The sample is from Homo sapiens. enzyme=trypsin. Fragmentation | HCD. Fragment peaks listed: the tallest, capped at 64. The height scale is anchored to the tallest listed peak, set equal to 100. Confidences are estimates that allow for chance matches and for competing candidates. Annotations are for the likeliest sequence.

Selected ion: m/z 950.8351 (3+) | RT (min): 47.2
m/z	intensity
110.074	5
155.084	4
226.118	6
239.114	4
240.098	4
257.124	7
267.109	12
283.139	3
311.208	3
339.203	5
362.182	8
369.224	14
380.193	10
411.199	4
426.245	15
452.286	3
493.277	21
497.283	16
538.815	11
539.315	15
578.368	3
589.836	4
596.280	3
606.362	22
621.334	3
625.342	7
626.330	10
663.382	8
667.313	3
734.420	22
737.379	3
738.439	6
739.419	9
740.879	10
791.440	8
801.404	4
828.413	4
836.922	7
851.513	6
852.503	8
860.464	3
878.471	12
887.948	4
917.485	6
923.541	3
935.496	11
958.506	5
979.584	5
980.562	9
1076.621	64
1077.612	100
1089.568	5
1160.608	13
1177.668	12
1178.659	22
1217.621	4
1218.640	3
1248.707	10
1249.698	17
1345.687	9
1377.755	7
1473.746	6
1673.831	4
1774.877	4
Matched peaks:
369.224	y3+
426.245	y4+
497.283	y5+
625.342	y6+
851.513	y8+
1076.621	y11+
538.815	y11++
1177.668	y12+
1248.707	y13+
1377.755	y14+
958.506	y20++
267.109	b2+
380.193	b3+
493.277	b4+
606.362	b5+
663.382	b6+
734.420	b7+
791.440	b8+
878.471	b9+
935.496	b10+
1089.568	b12+
1160.608	b13+
1217.621	b14+
1345.687	b15+
1473.746	b16+
737.379	b16++
1673.831	b18+
1774.877	b19+
887.948	b19++
362.182	b3-H2O+
860.464	b9-H2O+
917.485	b10-H2O+
828.413	b18-H2O++
239.114	a2+
578.368	a5+
226.118	internal-PGA
257.124	internal-QQ
283.139	internal-GPGA
339.203	internal-PGAL
411.199	internal-PGAGQ
452.286	internal-PGALL
110.074	H immonium
539.315	y11++ isotope
Top candidate: HELLLGAGSGPGAGQQQ(+0.98)ATPGALLQAGPPR (0.60); HELLLGAGSGPGAGQQQATPGALLQ(+0.98)AGPPR (0.40)
From protein: U5 small nuclear ribonucleoprotein 40 kDa protein (SNRNP40, Q96DI7) | Location: 22-51 | Organism: Homo sapiens | Precursor neutral mass: 2849.483 Da